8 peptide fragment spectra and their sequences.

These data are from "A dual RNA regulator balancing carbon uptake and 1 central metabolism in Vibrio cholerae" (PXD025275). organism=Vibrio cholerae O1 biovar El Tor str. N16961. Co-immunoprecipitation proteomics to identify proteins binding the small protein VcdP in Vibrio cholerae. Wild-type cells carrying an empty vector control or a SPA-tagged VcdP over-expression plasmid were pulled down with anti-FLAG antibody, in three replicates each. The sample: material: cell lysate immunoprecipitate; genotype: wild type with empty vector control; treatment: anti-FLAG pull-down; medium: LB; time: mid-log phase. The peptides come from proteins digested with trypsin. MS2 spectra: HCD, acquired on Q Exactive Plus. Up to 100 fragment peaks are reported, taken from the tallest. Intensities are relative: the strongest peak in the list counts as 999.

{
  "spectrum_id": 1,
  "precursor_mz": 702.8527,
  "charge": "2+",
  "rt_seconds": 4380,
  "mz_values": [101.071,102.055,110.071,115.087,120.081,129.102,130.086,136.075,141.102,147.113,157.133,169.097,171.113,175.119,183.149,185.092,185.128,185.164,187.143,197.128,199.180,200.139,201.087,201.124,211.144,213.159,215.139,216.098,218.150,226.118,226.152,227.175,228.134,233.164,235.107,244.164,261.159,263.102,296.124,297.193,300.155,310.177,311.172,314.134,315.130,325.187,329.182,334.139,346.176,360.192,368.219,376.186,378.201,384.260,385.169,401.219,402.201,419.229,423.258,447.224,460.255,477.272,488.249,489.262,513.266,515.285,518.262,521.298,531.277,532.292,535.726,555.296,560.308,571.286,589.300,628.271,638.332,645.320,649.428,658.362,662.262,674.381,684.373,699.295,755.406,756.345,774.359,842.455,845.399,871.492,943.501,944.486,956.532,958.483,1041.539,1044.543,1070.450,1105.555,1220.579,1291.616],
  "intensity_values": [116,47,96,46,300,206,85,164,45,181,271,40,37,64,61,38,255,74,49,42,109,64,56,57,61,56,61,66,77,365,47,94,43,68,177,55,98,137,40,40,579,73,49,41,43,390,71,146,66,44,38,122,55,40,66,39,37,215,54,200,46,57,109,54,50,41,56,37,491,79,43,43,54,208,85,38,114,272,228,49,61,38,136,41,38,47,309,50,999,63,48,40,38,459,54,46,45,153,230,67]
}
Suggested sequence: LADFLAENPSEAK
Est. probability: 99%
Species: Vibrio cholerae
Precursor neutral mass: 1403.691 Da
Labelled peaks:
m/z 147.11: y1
m/z 218.15: y2
m/z 531.28: y5
m/z 645.32: y6
m/z 774.36: y7
m/z 845.40: y8
m/z 958.48: y9
m/z 1105.56: y10
m/z 1220.58: y11
m/z 1291.62: y12
m/z 185.13: b2
m/z 300.16: b3
m/z 447.22: b4
m/z 560.31: b5
m/z 129.10: y1-H2O
m/z 130.09: y1-NH3
m/z 200.14: y2-H2O
m/z 201.12: y2-NH3
m/z 329.18: y3-H2O
m/z 513.27: y5-H2O
m/z 756.35: y7-H2O
m/z 157.13: a2
m/z 419.23: a4
m/z 185.09: int(PS)
m/z 201.09: int(AE)
m/z 233.16: int(FL-CO)
m/z 235.11: int(DF-CO)
m/z 261.16: int(FL)
m/z 263.10: int(DF)
m/z 296.12: int(PSE-H2O)
m/z 314.13: int(PSE)
m/z 315.13: int(AEN)
m/z 334.14: int(ADF)
m/z 376.19: int(DFL)
m/z 385.17: int(PSEA)
m/z 102.06: immonium E
m/z 120.08: immonium F

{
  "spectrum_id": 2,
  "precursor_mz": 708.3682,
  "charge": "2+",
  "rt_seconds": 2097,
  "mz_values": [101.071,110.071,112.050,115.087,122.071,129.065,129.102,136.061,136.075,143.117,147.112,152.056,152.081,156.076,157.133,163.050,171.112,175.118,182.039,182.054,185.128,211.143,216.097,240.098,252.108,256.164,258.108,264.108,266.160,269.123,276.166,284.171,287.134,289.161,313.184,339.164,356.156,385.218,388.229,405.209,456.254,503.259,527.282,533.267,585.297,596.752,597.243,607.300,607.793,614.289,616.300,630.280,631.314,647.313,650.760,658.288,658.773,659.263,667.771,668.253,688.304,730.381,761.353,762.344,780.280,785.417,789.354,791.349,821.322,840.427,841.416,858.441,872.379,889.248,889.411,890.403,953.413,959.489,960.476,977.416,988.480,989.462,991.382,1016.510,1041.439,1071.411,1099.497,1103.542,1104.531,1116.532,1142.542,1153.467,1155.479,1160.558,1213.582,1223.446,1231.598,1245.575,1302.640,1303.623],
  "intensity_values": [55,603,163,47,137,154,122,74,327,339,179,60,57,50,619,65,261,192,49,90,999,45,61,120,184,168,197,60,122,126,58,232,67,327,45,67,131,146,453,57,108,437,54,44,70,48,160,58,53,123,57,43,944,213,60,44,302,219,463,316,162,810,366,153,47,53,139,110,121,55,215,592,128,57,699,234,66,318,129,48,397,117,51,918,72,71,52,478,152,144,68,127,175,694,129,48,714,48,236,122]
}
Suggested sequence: IAAGSGTQVQDVNR
Est. probability: 99%
Species: Vibrio cholerae
Precursor neutral mass: 1414.722 Da
Labelled peaks:
m/z 175.12: y1
m/z 289.16: y2
m/z 388.23: y3
m/z 503.26: y4
m/z 631.31: y5
m/z 730.38: y6
m/z 858.44: y7
m/z 959.49: y8
m/z 1016.51: y9
m/z 1103.54: y10
m/z 1160.56: y11
m/z 1231.60: y12
m/z 616.30: y12^2+
m/z 1302.64: y13
m/z 185.13: b2
m/z 256.16: b3
m/z 313.18: b4
m/z 785.42: b9
m/z 614.29: y5-NH3
m/z 840.43: y7-H2O
m/z 841.42: y7-NH3
m/z 1142.54: y11-H2O
m/z 1213.58: y12-H2O
m/z 607.30: y12-H2O^2+
m/z 607.79: y12-NH3^2+
m/z 157.13: a2
m/z 129.07: int(AG)
m/z 216.10: int(AGS)
m/z 269.12: int(GTQ-H2O)
m/z 287.13: int(GTQ)
m/z 101.07: immonium Q

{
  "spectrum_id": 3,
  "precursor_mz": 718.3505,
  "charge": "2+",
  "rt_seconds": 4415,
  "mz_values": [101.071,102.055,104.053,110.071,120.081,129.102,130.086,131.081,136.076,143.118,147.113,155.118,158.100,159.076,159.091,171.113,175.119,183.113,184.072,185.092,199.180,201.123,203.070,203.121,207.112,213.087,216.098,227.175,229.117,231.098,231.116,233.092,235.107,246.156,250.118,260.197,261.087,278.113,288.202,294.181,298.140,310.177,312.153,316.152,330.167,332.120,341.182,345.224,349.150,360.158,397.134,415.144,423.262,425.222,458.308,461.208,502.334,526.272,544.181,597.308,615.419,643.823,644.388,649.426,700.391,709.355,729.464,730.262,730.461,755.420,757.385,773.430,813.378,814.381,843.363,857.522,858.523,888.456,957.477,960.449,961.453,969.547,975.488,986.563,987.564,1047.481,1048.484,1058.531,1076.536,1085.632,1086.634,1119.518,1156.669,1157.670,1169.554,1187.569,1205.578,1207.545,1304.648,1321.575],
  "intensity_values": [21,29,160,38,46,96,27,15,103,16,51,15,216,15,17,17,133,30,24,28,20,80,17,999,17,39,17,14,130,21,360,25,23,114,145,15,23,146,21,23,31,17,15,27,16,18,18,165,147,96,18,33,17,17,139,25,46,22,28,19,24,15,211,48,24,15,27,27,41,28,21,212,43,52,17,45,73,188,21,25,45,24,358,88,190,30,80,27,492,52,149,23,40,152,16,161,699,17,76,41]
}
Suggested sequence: MVETSDEWIVAR
Est. probability: 99%
Species: Vibrio cholerae
Precursor neutral mass: 1434.686 Da
Labelled peaks:
m/z 175.12: y1
m/z 246.16: y2
m/z 345.22: y3
m/z 458.31: y4
m/z 644.39: y5
m/z 773.43: y6
m/z 888.46: y7
m/z 975.49: y8
m/z 1076.54: y9
m/z 1205.58: y10
m/z 1304.65: y11
m/z 231.12: b2
m/z 360.16: b3
m/z 461.21: b4
m/z 755.42: y6-H2O
m/z 957.48: y8-H2O
m/z 1058.53: y9-H2O
m/z 1187.57: y10-H2O
m/z 643.82: y11-H2O^2+
m/z 203.12: a2
m/z 143.12: int(VA-CO)
m/z 171.11: int(VA)
m/z 201.12: int(VE-CO)
m/z 213.09: int(ET-H2O)
m/z 229.12: int(VE)
m/z 231.10: int(ET)
m/z 312.15: int(VET-H2O)
m/z 330.17: int(VET)
m/z 102.06: immonium E
m/z 104.05: immonium M
m/z 159.09: immonium W

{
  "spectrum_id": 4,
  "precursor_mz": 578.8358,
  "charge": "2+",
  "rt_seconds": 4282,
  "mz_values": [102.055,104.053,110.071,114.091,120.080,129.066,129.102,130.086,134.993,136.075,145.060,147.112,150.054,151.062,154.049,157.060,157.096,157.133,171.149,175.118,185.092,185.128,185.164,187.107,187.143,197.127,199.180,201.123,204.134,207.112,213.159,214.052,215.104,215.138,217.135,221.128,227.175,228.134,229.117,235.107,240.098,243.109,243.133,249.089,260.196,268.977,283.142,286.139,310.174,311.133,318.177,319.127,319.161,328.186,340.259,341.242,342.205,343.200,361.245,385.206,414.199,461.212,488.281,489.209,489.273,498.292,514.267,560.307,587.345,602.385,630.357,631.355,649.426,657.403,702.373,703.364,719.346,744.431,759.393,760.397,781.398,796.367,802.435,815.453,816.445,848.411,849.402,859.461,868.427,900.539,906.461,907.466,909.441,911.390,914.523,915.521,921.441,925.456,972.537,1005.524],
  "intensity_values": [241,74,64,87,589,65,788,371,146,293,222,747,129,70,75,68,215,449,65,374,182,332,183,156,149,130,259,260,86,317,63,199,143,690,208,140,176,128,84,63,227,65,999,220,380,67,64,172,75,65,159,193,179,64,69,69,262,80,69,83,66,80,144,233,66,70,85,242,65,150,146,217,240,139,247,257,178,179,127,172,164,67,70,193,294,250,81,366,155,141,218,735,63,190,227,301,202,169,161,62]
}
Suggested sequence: LEVIDVAVNGK
Est. probability: 99%
Species: Vibrio cholerae
Precursor neutral mass: 1155.657 Da
Labelled peaks:
m/z 147.11: y1
m/z 204.13: y2
m/z 318.18: y3
m/z 488.28: y5
m/z 587.35: y6
m/z 702.37: y7
m/z 815.45: y8
m/z 914.52: y9
m/z 243.13: b2
m/z 342.21: b3
m/z 129.10: y1-H2O
m/z 130.09: y1-NH3
m/z 187.11: y2-NH3
m/z 215.14: a2
m/z 286.14: int(DVA)
m/z 328.19: int(VID)
m/z 385.21: int(DVAV)
m/z 102.06: immonium E

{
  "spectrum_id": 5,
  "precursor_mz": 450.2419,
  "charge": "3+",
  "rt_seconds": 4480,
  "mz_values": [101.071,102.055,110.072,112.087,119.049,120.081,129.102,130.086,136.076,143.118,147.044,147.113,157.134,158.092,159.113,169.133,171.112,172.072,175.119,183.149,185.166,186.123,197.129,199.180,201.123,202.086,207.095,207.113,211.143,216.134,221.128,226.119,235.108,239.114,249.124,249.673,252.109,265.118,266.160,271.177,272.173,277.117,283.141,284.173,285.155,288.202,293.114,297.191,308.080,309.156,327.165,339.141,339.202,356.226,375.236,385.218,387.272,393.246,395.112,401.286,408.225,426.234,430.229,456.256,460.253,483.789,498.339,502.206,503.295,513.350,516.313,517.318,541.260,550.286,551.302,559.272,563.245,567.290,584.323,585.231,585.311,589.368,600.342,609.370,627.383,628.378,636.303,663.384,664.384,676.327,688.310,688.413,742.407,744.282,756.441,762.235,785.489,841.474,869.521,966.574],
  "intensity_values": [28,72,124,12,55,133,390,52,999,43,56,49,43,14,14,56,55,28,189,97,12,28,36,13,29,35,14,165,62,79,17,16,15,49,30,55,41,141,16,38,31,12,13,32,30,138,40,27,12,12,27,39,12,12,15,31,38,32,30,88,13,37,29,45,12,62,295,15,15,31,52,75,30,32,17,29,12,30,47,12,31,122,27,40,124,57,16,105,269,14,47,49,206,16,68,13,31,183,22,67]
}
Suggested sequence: YESKVDEPIIR
Est. probability: 99%
Species: Vibrio cholerae
Precursor neutral mass: 1347.704 Da
Labelled peaks:
m/z 175.12: y1
m/z 288.20: y2
m/z 401.29: y3
m/z 498.34: y4
m/z 249.67: y4^2+
m/z 627.38: y5
m/z 742.41: y6
m/z 841.47: y7
m/z 293.11: b2
m/z 158.09: y1-NH3
m/z 271.18: y2-NH3
m/z 609.37: y5-H2O
m/z 584.32: y10-H2O^2+
m/z 265.12: a2
m/z 183.15: int(PI-CO)
m/z 211.14: int(PI)
m/z 216.13: int(SK)
m/z 430.23: int(SKVD)
m/z 102.06: immonium E
m/z 112.09: immonium R-NH3
m/z 136.08: immonium Y

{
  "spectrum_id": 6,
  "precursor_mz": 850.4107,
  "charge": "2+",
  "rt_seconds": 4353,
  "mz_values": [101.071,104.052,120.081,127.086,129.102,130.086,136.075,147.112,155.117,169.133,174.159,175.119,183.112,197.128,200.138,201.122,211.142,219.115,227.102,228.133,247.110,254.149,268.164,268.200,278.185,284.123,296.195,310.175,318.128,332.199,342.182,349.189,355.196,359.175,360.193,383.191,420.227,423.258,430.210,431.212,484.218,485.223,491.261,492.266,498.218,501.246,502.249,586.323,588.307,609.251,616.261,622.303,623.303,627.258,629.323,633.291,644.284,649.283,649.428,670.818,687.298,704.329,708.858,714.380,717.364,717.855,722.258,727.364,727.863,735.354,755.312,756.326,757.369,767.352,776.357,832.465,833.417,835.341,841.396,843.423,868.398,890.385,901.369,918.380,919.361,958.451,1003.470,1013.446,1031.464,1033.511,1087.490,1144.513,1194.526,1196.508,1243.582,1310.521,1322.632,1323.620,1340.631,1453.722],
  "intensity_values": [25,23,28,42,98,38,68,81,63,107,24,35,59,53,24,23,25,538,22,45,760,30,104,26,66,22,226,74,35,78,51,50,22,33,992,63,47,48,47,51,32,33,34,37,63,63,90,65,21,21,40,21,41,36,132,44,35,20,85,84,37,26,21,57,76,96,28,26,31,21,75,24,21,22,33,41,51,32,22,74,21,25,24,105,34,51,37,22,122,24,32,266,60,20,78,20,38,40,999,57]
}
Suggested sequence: M[Oxidation]VIPVGEDEQYLYK
Est. probability: 99%
Species: Vibrio cholerae
Precursor neutral mass: 1698.807 Da
Labelled peaks:
m/z 147.11: y1
m/z 310.18: y2
m/z 423.26: y3
m/z 586.32: y4
m/z 714.38: y5
m/z 843.42: y6
m/z 958.45: y7
m/z 1087.49: y8
m/z 1144.51: y9
m/z 1243.58: y10
m/z 1340.63: y11
m/z 670.82: y11^2+
m/z 1453.72: y12
m/z 727.36: y12^2+
m/z 247.11: b2
m/z 360.19: b3
m/z 129.10: y1-H2O
m/z 130.09: y1-NH3
m/z 1322.63: y11-H2O
m/z 183.11: b2-CH4SO
m/z 296.20: b3-CH4SO
m/z 342.18: b3-H2O
m/z 219.12: a2
m/z 332.20: a3
m/z 169.13: int(PV-CO)
m/z 197.13: int(PV)
m/z 211.14: int(IP)
m/z 254.15: int(PVG)
m/z 383.19: int(PVGE)
m/z 498.22: int(PVGED)
m/z 627.26: int(PVGEDE)
m/z 101.07: immonium Q
m/z 104.05: immonium M
m/z 136.08: immonium Y
m/z 727.86: y12^2+ M+1

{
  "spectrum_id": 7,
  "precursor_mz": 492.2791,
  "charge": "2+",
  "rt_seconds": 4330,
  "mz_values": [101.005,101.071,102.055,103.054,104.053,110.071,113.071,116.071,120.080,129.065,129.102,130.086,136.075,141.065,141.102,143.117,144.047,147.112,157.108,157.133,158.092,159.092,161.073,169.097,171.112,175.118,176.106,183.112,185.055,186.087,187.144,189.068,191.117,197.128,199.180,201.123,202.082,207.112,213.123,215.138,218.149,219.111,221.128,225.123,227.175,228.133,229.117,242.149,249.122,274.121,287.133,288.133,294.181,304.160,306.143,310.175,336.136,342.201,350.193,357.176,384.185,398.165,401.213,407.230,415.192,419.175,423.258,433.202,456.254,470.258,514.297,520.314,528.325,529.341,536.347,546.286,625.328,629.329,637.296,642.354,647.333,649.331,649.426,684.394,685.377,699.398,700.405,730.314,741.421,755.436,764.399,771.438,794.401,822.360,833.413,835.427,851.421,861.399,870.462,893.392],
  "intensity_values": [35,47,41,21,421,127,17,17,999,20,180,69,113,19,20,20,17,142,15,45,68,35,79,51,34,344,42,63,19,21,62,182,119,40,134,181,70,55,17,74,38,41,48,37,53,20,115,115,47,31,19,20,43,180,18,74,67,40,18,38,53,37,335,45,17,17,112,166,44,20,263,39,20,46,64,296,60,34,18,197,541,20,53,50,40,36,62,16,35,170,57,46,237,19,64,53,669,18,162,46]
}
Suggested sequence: LDLQIPER
Est. probability: 99%
Species: Vibrio cholerae
Precursor neutral mass: 982.544 Da
Labelled peaks:
m/z 175.12: y1
m/z 304.16: y2
m/z 401.21: y3
m/z 514.30: y4
m/z 642.35: y5
m/z 755.44: y6
m/z 870.46: y7
m/z 229.12: b2
m/z 342.20: b3
m/z 470.26: b4
m/z 157.11: y1-H2O
m/z 158.09: y1-NH3
m/z 287.13: y2-NH3
m/z 384.19: y3-NH3
m/z 625.33: y5-NH3
m/z 201.12: a2
m/z 357.18: int(DLQ)
m/z 101.07: immonium Q
m/z 102.06: immonium E

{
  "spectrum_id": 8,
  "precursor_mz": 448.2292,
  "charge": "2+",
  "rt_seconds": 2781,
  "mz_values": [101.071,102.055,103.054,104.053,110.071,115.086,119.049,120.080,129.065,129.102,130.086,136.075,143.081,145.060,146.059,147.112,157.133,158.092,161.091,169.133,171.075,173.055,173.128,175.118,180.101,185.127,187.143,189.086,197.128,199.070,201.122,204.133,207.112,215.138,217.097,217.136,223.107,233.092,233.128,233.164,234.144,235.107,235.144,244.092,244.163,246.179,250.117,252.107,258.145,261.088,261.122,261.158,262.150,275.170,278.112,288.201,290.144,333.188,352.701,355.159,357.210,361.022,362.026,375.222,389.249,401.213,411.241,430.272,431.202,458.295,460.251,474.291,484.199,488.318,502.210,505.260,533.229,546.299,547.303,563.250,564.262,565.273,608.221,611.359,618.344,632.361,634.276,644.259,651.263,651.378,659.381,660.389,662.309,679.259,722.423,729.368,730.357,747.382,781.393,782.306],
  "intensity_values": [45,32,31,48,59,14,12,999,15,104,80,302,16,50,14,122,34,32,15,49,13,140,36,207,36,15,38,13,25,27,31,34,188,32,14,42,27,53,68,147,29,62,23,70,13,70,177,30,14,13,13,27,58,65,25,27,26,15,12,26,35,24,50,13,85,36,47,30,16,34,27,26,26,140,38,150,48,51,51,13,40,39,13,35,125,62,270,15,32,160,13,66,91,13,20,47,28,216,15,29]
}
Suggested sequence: NYITEAGK
Est. probability: 99%
Species: Vibrio cholerae
Precursor neutral mass: 894.444 Da
Labelled peaks:
m/z 147.11: y1
m/z 204.13: y2
m/z 275.17: y3
m/z 505.26: y5
m/z 618.34: y6
m/z 278.11: b2
m/z 129.10: y1-H2O
m/z 130.09: y1-NH3
m/z 258.15: y3-NH3
m/z 261.09: b2-NH3
m/z 250.12: a2
m/z 102.06: immonium E
m/z 136.08: immonium Y